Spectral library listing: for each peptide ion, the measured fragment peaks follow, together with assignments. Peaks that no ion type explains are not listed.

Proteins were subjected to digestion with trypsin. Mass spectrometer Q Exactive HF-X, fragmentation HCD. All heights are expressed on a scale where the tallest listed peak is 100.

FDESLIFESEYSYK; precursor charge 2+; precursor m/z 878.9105
120.083	51	immonium F
129.104	6	y(1)-H2O
130.088	5	y(1)-NH3
136.077	13	immonium Y
147.115	13	y(1)
199.074	8	int. ES-H2O
201.126	8	int. SL
217.084	7	int. ES
233.167	5	int. IF-CO
235.111	27	a(2)
245.079	13	int. DE
261.162	6	int. IF
263.106	54	b(2)
277.121	7	int. FE
310.180	10	y(2)
314.102	15	int. DES-H2O
332.113	14	int. DES
392.150	26	b(3)
397.212	23	y(3)
461.171	21	b(4)-H2O
479.182	18	b(4)
560.279	21	y(4)
564.272	15	a(5)
592.264	15	b(5)
689.321	7	y(5)
776.356	28	y(6)
905.400	26	y(7)
1052.477	100	y(8)
1165.562	58	y(9)
1278.644	12	y(10)
1365.674	11	y(11)
Confidence: secure